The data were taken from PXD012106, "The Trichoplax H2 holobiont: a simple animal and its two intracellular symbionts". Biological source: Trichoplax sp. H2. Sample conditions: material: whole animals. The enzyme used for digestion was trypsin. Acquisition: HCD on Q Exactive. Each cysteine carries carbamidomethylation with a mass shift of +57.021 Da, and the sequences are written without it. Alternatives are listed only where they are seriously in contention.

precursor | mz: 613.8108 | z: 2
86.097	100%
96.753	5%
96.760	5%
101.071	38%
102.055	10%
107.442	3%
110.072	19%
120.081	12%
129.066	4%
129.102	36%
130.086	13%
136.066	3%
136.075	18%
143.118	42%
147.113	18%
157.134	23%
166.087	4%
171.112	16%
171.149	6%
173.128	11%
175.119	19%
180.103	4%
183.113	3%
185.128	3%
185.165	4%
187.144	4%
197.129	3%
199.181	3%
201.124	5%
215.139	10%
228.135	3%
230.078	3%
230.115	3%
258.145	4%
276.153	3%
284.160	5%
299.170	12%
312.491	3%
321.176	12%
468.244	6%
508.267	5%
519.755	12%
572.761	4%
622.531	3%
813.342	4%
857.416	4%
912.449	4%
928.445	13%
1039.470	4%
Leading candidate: AVQANQFFSSK
Confidence: 0.99
Not ruled out: n/a
Calculated mass: 1225.6091 Da
Explained intensity: 42%
Backbone bonds with an ion: 6 of 10
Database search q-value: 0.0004
Source protein: ERAD-associated E3 ubiquitin-protein ligase component HRD3A (TRIADDRAFT_55171, B3RU64)
Position in protein: 445-455
Stretches of unproven order: A1-V2, N5-F7
Peak identities: 147.113 is y1; 321.176 is y3; 468.244 is y4; 857.416 is y7; 928.445 is y8; 171.112 is b2; 299.170 is b3; 129.102 is y1-H2O; 130.086 is y1-NH3; 519.755 is y9-H2O++; 143.118 is a2; 101.071 is Imm-Q; 120.081 is Imm-F